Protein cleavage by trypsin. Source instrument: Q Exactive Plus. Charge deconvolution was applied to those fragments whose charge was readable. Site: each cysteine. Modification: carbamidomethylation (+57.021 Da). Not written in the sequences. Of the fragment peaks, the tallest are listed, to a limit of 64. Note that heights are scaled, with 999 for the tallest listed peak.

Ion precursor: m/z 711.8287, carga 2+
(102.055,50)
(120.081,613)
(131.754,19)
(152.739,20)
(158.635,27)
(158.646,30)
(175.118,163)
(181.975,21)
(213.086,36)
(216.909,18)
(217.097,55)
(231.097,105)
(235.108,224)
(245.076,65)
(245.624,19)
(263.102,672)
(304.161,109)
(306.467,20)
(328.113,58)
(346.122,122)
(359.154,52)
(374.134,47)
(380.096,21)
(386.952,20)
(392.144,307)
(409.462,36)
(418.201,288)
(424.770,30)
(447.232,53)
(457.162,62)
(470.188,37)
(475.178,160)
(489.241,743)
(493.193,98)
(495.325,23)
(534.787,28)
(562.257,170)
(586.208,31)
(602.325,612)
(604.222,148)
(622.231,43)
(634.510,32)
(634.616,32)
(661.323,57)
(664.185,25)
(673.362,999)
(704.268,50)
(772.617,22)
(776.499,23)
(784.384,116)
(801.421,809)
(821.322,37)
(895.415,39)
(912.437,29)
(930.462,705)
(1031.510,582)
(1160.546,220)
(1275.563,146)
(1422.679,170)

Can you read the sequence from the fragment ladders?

The precursor's neutral mass is 1421.643 Da, given m/z 711.8287 and charge 2+.

Beginning at water plus a proton (19.018), read the y ions from the C-terminus:
y1 175.118: +156.100 = R
y2 304.161: +129.043 = E
y3 418.201: +114.040 = N
y4 489.241: +71.040 = A
y5 602.325: +113.084 = L/I
y6 673.362: +71.037 = A
y7 801.421: +128.059 = Q
y8 930.462: +129.041 = E
y9 1031.510: +101.048 = T
y10 1160.546: +129.036 = E
From the last y ion up to MH+: 262.10 = a gap that fits D + F (order open)

The b-ion series, read from the N-terminus, with a start of 1.007 (one proton):
b2 263.102: +262.095 = a gap that fits D + F, or M + M (order open)
b3 392.144: +129.042 = E
b4 493.193: +101.049 = T
b5 622.231: +129.038 = E
b7 821.322: +199.091 = a gap that fits A + Q (order open)

So far the sequence reads [262.095]ETEQALANER, with masses in place of the unread parts. L is written for L/I.

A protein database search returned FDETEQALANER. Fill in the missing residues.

- FD: calculated 262.095, observed 262.095
Its calculated mass is 1421.642 Da, and the precursor gives 1421.643.

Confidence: 99%
Interpreted peaks: imm(E) (102.055) | imm(F) (120.081) | y1+ (175.118) | int ET-H2O (213.086) | int ET (231.097) | a2+ (235.108) | int DE (245.076) | b2+ (263.102) | y2+ (304.161) | int DET-H2O (328.113) | int DET (346.122) | int TEQ (359.154) | b3-H2O+ (374.134) | b3+ (392.144) | y3+ (418.201) | b4-H2O+ (475.178) | y4+ (489.241) | b4+ (493.193) | y5+ (602.325) | b5-H2O+ (604.222) | b5+ (622.231) | y6+ (673.362) | y7+ (801.421) | b7+ (821.322) | y8+ (930.462) | y9+ (1031.510) | y10+ (1160.546)